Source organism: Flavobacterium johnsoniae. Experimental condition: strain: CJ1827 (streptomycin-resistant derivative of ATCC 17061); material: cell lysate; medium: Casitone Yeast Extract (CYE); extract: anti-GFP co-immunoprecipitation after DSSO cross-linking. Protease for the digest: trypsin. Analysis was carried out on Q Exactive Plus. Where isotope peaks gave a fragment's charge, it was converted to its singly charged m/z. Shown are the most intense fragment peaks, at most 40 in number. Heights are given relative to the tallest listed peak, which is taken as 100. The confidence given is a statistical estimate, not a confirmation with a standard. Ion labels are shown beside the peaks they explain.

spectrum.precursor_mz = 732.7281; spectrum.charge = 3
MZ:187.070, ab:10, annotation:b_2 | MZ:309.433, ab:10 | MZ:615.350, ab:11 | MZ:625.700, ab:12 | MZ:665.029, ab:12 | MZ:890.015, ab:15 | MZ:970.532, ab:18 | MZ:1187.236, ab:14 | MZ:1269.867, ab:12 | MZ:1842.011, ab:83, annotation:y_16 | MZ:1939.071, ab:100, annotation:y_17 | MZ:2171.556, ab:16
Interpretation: ADAPPLLLITGDRELEM(+15.99)LGR (uncertain, 60%)
Neutral mass: 2195.162 Da